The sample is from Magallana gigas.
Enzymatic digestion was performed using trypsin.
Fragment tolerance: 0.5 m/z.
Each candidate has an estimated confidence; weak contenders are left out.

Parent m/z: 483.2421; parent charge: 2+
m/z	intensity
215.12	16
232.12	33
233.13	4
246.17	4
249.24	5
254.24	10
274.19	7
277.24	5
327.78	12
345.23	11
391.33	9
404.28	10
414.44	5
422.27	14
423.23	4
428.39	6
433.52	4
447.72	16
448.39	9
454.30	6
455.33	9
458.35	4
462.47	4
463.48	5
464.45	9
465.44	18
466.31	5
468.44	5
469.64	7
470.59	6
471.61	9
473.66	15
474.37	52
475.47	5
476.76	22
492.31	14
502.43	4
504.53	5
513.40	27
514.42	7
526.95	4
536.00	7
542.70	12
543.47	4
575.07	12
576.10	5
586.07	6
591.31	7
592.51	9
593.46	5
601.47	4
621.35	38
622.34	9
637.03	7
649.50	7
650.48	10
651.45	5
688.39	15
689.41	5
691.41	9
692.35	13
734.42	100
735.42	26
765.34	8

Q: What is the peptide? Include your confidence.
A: AC[Carbamidomethyl]LETPFK
Match confidence: 0.99

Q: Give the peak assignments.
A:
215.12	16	?
232.12	33	b2
233.13	4	?
246.17	4	?
249.24	5	?
254.24	10	?
274.19	7	?
277.24	5	y2-17
327.78	12	?
345.23	11	b3
391.33	9	y3
404.28	10	?
414.44	5	?
422.27	14	?
423.23	4	?
428.39	6	?
433.52	4	?
447.72	16	y7(2+)
448.39	9	?
454.30	6	?
455.33	9	?
458.35	4	?
462.47	4	?
463.48	5	?
464.45	9	?
465.44	18	?
466.31	5	?
468.44	5	?
469.64	7	?
470.59	6	?
471.61	9	?
473.66	15	?
474.37	52	precursor-18(2+)
475.47	5	?
476.76	22	?
492.31	14	y4
502.43	4	?
504.53	5	?
513.40	27	?
514.42	7	?
526.95	4	?
536.00	7	?
542.70	12	?
543.47	4	?
575.07	12	?
576.10	5	?
586.07	6	?
591.31	7	?
592.51	9	?
593.46	5	?
601.47	4	?
621.35	38	y5
622.34	9	y5+i
637.03	7	?
649.50	7	?
650.48	10	?
651.45	5	?
688.39	15	?
689.41	5	?
691.41	9	?
692.35	13	?
734.42	100	y6
735.42	26	y6+i
765.34	8	?

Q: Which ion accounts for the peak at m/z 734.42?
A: The peak at m/z 734.42 belongs to y6, i.e. the last 6 residues (LETPFK), charge 1+.

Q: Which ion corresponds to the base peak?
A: Assignment for m/z 734.42: y6, i.e. the last 6 residues (LETPFK), charge 1+.

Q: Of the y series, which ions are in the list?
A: y3, y4, y5, y6 and y7.